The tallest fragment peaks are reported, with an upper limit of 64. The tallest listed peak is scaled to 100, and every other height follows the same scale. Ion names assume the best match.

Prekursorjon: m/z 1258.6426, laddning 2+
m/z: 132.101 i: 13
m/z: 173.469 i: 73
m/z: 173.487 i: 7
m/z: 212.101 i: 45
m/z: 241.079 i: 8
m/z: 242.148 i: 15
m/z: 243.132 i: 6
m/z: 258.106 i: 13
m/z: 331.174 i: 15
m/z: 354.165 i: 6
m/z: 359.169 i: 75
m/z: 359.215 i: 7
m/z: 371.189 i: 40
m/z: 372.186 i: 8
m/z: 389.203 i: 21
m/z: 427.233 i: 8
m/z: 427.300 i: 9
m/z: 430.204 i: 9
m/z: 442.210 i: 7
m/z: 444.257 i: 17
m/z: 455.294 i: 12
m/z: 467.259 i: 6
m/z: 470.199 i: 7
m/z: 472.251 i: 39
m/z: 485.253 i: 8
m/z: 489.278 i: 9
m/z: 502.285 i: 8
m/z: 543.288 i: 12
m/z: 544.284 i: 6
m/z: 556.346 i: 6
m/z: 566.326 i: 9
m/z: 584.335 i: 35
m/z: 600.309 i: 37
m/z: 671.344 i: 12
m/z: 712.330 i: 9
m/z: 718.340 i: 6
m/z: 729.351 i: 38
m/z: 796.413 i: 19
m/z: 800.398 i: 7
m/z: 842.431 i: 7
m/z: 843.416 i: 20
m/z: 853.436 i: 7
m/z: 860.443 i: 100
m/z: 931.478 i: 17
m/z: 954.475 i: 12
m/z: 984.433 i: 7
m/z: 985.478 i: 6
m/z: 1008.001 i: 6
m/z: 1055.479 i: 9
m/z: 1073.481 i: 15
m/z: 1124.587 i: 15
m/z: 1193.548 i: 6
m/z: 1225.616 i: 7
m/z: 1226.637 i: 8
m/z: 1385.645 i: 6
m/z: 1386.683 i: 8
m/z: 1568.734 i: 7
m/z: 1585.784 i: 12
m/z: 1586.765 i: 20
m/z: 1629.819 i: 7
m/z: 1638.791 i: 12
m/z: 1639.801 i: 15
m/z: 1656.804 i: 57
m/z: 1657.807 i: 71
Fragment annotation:
132.101,y1 +L
389.203,y3 +QE
502.285,y4 +L
860.443,y7 +PNF
931.478,y8 +A
455.294,b4
584.335,b5 +E
796.413,b7 +PD
853.436,b8 +G
954.475,b9 +T
1124.587,b11 +GL
1225.616,b12 +T
1385.645,b13 +C[+57.0215]
1585.784,b15 +SL
1656.804,b16 +A
1008.001,b19++ +PNF
243.132,y2-H2O
371.189,y3-H2O
485.253,y4-NH3
842.431,y7-H2O
843.416,y7-NH3
566.326,b5-H2O
1568.734,b15-NH3
1638.791,b16-H2O
1639.801,b16-NH3
427.300,a4
212.101,internal-PN
242.148,internal-LQ
258.106,internal-QE
359.169,internal-PNF
430.204,internal-APNF
472.251,internal-PNFL
600.309,internal-PNFLQ
729.351,internal-PNFLQE
1657.807,b16 iso1
Best candidate: KLNVEPDGTGLTC[+57.0215]SLAPNFLQEL
Match probability: 99%
Intensity explained: 72%; Bonds covered: 13 of 22; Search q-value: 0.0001; Precursor neutral mass: 2515.271 Da

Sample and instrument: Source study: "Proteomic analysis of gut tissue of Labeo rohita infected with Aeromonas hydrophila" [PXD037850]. Sample: Labeo rohita. Experimental condition: material: intestine tissue; treatment: vehicle (PBS injection); time: 48 hours post infection. Digestion protease: trypsin. Instrument and fragmentation method: Orbitrap Fusion, HCD.